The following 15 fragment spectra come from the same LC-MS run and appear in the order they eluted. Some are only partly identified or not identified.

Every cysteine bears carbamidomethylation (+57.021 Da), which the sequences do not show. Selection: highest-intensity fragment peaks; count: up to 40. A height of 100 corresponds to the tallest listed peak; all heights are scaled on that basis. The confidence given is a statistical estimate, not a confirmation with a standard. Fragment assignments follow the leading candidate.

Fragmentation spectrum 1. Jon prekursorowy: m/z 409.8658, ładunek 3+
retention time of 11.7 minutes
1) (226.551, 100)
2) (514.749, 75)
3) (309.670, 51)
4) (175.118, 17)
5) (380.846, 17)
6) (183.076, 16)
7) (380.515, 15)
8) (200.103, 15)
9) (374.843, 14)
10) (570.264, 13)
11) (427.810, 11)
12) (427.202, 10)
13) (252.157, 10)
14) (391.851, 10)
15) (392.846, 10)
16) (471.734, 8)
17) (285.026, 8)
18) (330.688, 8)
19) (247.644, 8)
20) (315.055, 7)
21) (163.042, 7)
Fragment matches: 175.118 (y1), 252.157 (y4(2+)), 309.670 (y5(2+)), 514.749 (y9(2+)), 200.103 (b2), 427.202 (y7-NH3(2+)), 570.264 (y10-NH3(2+)), 183.076 (b2-NH3)
Rank 1: AQSAHDDRATR
How sure: strong
Backbone bonds with an ion: 4 of 10
Residues the ladder does not order: A1-Q2, S3-D6, R8-T10

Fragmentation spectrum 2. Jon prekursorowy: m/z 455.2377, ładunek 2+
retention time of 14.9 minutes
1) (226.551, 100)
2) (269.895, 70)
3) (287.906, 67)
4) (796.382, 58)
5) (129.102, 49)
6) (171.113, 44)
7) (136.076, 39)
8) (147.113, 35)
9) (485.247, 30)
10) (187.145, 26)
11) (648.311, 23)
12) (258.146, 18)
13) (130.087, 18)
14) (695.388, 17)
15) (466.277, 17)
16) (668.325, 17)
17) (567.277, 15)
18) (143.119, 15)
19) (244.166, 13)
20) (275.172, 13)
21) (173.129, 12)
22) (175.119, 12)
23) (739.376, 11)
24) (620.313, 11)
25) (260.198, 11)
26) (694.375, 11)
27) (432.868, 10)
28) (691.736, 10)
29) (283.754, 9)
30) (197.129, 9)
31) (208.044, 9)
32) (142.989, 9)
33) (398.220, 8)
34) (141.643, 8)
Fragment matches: 147.113 (y1), 275.172 (y2), 567.277 (y4), 668.325 (y5), 796.382 (y7), 171.113 (b2), 129.102 (y1-H2O), 130.087 (y1-NH3), 258.146 (y2-NH3), 143.119 (a2), 136.076 (Y immonium)
Rank 1: IGATYEQK
How sure: very strong
Backbone bonds with an ion: 6 of 7
Residues the ladder does not order: Y5-E6

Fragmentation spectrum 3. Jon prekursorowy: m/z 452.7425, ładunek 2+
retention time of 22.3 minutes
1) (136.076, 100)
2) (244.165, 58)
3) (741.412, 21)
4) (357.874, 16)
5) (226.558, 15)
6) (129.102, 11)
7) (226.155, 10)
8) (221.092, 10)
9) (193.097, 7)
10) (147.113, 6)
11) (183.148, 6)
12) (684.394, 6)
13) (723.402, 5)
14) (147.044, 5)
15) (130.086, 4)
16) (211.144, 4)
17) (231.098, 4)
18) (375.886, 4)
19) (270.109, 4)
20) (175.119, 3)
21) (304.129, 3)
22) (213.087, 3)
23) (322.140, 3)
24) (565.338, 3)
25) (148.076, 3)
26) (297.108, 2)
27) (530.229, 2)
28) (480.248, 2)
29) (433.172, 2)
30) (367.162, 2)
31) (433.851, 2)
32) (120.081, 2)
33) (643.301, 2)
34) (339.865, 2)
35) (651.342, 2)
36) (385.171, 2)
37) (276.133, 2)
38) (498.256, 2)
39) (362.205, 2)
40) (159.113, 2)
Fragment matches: 147.113 (y1), 244.165 (y2), 684.394 (y6), 741.412 (y7), 221.092 (b2), 322.140 (b3), 129.102 (y1-H2O), 130.086 (y1-NH3), 226.155 (y2-H2O), 565.338 (y5-H2O), 723.402 (y7-H2O), 362.205 (y7-H2O(2+)), 304.129 (b3-H2O), 433.172 (b4-H2O), 530.229 (b5-H2O), 193.097 (a2), 183.148 (internal PI-CO), 211.144 (internal PI), 213.087 (internal TE-H2O), 231.098 (internal TE), 385.171 (internal GTEP), 136.076 (Y immonium)
Rank 1: YGTEPIPK
How sure: very strong
Backbone bonds with an ion: 5 of 7
Residues the ladder does not order: E4-I6

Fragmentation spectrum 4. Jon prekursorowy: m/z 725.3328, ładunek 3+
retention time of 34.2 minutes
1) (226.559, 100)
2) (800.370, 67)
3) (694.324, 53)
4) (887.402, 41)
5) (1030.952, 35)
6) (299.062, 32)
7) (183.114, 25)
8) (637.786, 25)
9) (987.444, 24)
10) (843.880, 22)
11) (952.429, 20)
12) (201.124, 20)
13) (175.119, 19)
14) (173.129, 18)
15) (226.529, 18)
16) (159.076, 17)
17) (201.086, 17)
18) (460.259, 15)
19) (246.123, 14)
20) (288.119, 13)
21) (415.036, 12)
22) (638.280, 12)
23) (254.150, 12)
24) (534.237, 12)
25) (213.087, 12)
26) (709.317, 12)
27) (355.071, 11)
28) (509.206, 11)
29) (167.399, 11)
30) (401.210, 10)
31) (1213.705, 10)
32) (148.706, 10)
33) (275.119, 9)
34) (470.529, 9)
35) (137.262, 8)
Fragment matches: 175.119 (y1), 460.259 (y3), 637.786 (y11(2+)), 694.324 (y12(2+)), 800.370 (y14(2+)), 843.880 (y15(2+)), 887.402 (y16(2+)), 987.444 (y18(2+)), 1030.952 (y19(2+)), 201.124 (b2), 401.210 (b4), 183.114 (b2-H2O), 254.150 (b3-H2O), 173.129 (a2), 159.076 (internal SA), 201.086 (internal AE), 213.087 (internal PD), 288.119 (internal SAE)
Rank 1: ISAESSPDLPTDDEAADERR
How sure: strong
Backbone bonds with an ion: 9 of 19
Residues the ladder does not order: A3-E4, P7-D8, P10-D17, E18-R19

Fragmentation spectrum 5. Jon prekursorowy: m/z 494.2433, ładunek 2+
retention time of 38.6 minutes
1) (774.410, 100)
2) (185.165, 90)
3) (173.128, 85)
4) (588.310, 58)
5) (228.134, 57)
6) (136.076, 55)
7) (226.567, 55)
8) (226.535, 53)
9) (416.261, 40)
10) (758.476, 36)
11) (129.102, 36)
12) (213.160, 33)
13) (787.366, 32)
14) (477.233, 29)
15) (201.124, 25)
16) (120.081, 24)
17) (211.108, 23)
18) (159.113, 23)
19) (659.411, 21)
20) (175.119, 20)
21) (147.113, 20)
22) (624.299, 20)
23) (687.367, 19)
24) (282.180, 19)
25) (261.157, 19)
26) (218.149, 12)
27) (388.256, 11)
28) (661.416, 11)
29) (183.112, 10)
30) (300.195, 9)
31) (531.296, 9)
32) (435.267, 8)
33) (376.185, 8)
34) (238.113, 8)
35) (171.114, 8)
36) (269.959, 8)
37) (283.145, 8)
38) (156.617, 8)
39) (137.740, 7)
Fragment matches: 147.113 (y1), 261.157 (y3), 376.185 (y4), 477.233 (y5), 624.299 (y6), 787.366 (y7), 201.124 (b2), 129.102 (y1-H2O), 183.112 (b2-H2O), 173.128 (a2), 120.081 (F immonium), 136.076 (Y immonium)
Rank 1: SLYFTDGGK
How sure: very strong
Backbone bonds with an ion: 6 of 8
Residues the ladder does not order: S1-L2
Further peaks fit a co-eluting peptide: VLSVGDGIAR/2 at m/z 493.78, with 175.119 (y1), 213.160 (b2), 300.195 (b3), 416.261 (y4), 588.310 (y6), 774.410 (y8)

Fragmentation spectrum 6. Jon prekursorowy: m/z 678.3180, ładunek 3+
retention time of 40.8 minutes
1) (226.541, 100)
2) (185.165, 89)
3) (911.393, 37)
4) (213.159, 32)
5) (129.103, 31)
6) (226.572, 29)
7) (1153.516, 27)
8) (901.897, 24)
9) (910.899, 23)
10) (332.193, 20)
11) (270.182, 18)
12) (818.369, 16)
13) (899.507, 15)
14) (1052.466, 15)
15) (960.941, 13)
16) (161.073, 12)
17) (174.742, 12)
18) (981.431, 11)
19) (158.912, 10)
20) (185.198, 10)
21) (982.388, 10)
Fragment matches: 332.193 (y3), 818.369 (y8), 981.431 (y9), 1052.466 (y10), 1153.516 (y11), 910.899 (y18(2+)), 213.159 (b2), 270.182 (b3), 129.103 (y1-H2O), 901.897 (y18-H2O(2+)), 185.165 (a2), 911.393 (y18(2+) isotope)
Rank 1: IVGMLGDGHTAYDQAGDGQK
How sure: strong
Backbone bonds with an ion: 7 of 19
Residues the ladder does not order: I1-V2, M4-H9, D13-D17, G18-K20

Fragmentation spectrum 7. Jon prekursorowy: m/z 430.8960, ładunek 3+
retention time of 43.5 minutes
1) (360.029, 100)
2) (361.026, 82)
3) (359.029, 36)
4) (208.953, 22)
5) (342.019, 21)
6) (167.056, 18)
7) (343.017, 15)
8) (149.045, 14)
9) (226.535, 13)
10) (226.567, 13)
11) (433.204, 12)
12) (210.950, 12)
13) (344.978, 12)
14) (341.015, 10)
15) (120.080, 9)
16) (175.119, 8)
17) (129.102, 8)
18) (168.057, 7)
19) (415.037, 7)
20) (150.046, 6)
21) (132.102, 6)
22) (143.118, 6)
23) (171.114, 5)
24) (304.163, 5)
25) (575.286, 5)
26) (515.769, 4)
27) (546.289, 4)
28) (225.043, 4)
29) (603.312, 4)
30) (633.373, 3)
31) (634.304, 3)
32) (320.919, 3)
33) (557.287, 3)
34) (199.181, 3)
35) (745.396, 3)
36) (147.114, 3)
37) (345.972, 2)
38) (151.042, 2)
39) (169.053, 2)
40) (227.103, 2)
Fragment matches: 175.119 (y1), 304.163 (y2), 433.204 (y3), 546.289 (y4), 603.312 (y5), 575.286 (b5), 745.396 (b7)
Rank 1: KLM(+15.99)ADLGIEER
How sure: strong
Backbone bonds with an ion: 6 of 10
Residues the ladder does not order: K1-D5

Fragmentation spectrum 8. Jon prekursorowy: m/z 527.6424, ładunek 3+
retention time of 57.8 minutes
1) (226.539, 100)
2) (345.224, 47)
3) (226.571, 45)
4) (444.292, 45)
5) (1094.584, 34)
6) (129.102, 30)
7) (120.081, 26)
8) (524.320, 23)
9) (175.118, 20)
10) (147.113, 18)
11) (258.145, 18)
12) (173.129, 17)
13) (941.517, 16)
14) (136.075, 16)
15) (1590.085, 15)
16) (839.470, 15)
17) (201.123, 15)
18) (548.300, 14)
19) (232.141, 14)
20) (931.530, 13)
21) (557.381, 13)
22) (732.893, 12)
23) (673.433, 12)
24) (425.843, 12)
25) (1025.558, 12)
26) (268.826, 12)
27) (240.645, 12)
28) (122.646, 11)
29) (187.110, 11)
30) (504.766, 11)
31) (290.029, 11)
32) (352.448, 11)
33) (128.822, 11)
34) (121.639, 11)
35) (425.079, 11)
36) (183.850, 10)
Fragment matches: 175.118 (y1), 232.141 (y2), 345.224 (y3), 444.292 (y4), 557.381 (y5), 524.320 (b6), 839.470 (b9), 941.517 (y9-NH3)
Rank 1: KGGPLAVTDANLVLGR
How sure: strong
Backbone bonds with an ion: 7 of 15
Residues the ladder does not order: K1-A6, V7-D9, A10-N11

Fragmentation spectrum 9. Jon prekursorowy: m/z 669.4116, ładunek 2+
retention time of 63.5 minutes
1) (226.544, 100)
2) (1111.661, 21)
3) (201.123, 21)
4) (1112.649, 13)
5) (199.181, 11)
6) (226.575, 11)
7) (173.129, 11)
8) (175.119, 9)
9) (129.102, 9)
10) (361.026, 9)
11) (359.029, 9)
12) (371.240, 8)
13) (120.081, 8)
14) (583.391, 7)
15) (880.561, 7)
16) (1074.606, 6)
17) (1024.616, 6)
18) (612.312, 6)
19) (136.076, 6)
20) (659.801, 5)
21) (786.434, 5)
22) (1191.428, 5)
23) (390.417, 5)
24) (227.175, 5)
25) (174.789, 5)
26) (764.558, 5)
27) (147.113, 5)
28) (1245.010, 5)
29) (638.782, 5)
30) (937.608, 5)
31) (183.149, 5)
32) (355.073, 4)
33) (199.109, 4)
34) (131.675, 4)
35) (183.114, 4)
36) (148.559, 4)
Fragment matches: 175.119 (y1), 371.240 (y3), 583.391 (y5), 880.561 (y8), 1024.616 (y10), 227.175 (b2), 199.181 (a2)
Rank 1: ILSSGPTVVLPVR
How sure: very strong
Backbone bonds with an ion: 6 of 12
Residues the ladder does not order: S4-G5, P6-V8, V9-L10, P11-V12

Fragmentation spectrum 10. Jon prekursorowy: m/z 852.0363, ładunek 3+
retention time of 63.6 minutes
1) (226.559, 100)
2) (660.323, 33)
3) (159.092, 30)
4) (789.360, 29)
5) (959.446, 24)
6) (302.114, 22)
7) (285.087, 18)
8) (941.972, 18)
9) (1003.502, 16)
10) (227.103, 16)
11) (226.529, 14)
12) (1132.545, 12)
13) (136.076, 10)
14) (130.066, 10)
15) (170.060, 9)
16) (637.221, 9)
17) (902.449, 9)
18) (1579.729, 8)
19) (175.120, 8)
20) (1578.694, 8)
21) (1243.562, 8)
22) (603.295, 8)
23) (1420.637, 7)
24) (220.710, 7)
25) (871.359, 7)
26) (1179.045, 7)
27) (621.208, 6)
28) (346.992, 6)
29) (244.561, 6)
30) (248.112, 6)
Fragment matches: 175.120 (y1), 603.295 (y5), 660.323 (y6), 789.360 (y7), 902.449 (y8), 1003.502 (y9), 1132.545 (y10), 1420.637 (y12), 1578.694 (y14), 959.446 (y17(2+)), 302.114 (b2), 637.221 (b5), 1243.562 (y11-NH3), 227.103 (internal PE), 136.076 (Y immonium), 159.092 (W immonium)
Rank 1: WDYGDPELGTCQETIEGGSHFR
How sure: very strong
Backbone bonds with an ion: 11 of 21
Residues the ladder does not order: W1-D2, Y3-D5, P6-L8, G9-T10, C11-Q12, G18-F21

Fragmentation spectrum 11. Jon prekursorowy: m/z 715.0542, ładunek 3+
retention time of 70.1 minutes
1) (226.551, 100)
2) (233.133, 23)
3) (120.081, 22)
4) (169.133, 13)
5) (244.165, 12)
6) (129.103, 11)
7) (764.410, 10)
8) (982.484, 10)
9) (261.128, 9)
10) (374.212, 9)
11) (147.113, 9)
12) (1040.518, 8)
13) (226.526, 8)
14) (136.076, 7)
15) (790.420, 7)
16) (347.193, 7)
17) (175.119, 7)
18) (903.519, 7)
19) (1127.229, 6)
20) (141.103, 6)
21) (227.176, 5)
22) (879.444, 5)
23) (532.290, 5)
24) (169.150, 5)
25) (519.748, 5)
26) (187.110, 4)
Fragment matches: 147.113 (y1), 347.193 (y3), 790.420 (y7), 903.519 (y8), 764.410 (y13(2+)), 261.128 (b2), 374.212 (b3), 129.103 (y1-H2O), 233.133 (a2), 136.076 (Y immonium)
Rank 1: M(+15.99)ILLEPHNYIIQTTLAEK
How sure: strong
Backbone bonds with an ion: 7 of 17
Residues the ladder does not order: M1-I2, L4-E5, P6-I10, Q12-L15, A16-E17

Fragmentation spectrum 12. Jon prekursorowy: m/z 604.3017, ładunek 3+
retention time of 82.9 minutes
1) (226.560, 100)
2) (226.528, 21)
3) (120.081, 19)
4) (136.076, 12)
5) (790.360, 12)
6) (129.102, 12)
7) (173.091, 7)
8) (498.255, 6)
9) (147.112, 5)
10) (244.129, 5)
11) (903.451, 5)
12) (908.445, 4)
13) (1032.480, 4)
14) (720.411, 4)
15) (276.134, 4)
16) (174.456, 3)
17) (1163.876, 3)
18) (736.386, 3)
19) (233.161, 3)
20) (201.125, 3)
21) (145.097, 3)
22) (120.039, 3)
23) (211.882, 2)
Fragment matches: 147.112 (y1), 498.255 (y4), 790.360 (y6), 903.451 (y7), 1032.480 (y8), 908.445 (b7), 129.102 (y1-H2O), 244.129 (b4-NH3(2+)), 120.081 (F immonium), 136.076 (Y immonium)
Rank 1: FKDIFQEIYESTYK
How sure: strong
Backbone bonds with an ion: 5 of 13
Residues the ladder does not order: F1-Q6, Y9-E10, S11-Y13

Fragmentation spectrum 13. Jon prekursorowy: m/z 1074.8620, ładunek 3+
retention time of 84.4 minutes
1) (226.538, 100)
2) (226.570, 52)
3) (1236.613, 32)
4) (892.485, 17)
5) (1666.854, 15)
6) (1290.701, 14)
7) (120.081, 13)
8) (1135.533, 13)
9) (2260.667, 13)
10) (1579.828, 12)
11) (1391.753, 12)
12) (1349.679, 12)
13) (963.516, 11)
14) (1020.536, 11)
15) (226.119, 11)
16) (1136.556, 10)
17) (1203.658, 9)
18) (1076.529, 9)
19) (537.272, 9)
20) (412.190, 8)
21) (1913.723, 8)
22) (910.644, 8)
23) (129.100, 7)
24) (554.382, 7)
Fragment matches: 892.485 (y8), 963.516 (y9), 1020.536 (y10), 1236.613 (y12), 120.081 (F immonium)
Rank 1: SAFPQWKPSQTTGGNASQITDGAAAVMLMTR
How sure: weak

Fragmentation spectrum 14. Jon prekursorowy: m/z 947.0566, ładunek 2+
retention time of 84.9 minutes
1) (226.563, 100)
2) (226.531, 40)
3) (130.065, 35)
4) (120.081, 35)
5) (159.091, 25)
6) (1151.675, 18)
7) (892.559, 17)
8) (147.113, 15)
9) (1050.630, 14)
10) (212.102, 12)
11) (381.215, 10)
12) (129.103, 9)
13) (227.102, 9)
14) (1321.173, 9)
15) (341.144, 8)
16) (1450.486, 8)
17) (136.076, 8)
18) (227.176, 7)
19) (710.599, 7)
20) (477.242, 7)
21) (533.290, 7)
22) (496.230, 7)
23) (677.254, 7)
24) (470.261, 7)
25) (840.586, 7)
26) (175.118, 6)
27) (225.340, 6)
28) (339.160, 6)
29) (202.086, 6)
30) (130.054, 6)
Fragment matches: 175.118 (y1), 892.559 (y8), 1050.630 (y10), 1151.675 (y11), 227.176 (b2)
Rank 1: IILSDSITGTPTPPLVIR
How sure: strong
Backbone bonds with an ion: 5 of 17
Residues the ladder does not order: L3-I7, G9-T10, P11-I17

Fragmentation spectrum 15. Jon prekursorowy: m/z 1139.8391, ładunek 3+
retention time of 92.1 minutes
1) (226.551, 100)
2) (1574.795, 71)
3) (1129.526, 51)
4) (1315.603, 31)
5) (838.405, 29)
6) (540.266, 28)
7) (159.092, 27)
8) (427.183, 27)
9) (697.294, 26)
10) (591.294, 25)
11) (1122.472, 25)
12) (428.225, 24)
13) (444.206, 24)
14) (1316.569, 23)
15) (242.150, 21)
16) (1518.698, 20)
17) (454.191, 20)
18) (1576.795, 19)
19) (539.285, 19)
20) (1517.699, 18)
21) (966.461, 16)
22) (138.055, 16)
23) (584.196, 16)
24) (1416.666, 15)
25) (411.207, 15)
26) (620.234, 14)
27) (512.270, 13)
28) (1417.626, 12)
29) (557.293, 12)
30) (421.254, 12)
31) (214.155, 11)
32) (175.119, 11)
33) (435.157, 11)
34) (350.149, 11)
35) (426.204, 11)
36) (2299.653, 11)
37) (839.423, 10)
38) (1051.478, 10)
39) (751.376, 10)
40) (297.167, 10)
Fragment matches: 175.119 (y1), 421.254 (y3), 751.376 (y6), 838.405 (y7), 966.461 (y8), 1129.526 (y9), 1315.603 (y10), 1416.666 (y11), 1517.699 (y12), 620.234 (b6), 159.092 (W immonium), 1518.698 (y12 isotope)
Rank 1: CSGDSLPAGPDCVPGSETLTTWYQSQSDFVR
How sure: strong
Backbone bonds with an ion: 10 of 30
Residues the ladder does not order: C1-L6, P7-L19, Q26-D28, F29-V30

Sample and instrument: Taxon: Fomitopsis pinicola. Proteolysis was carried out with trypsin. Analysis was carried out on Orbitrap Exploris 480.